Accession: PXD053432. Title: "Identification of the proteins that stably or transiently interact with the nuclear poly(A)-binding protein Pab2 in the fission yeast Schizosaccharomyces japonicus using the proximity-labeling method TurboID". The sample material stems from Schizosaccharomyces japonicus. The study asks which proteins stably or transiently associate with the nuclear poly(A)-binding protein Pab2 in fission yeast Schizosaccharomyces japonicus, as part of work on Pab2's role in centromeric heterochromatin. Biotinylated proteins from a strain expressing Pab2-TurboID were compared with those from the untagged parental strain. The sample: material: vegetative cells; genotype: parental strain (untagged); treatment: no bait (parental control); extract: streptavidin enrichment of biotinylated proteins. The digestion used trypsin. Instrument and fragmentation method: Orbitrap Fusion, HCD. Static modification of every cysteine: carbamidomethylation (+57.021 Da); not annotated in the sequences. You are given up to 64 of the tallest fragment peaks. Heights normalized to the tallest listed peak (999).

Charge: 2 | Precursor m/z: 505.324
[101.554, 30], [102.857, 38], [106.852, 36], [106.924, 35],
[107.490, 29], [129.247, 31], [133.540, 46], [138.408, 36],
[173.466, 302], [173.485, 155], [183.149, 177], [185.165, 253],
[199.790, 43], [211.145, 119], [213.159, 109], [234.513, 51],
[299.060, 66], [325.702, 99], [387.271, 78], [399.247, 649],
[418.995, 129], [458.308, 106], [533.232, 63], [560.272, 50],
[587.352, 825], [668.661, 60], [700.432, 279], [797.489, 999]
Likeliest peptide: VLPIEAIVR
ID confidence: high, 99%
Alternatives: none found
Mods: none
Molecular formula: C47H84N12O12
Theoretical neutral mass: 1008.6332 Da
Share of listed intensity explained: 73%
Cleavages seen: 5 of 8
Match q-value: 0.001
Species: Schizosaccharomyces japonicus
Peaks accounted for: 387.271 (y3), 458.308 (y4), 587.352 (y5), 700.432 (y6), 797.489 (y7), 399.247 (y7(2+)), 213.159 (b2), 185.165 (a2), 183.149 (LP-CO internal), 211.145 (LP internal)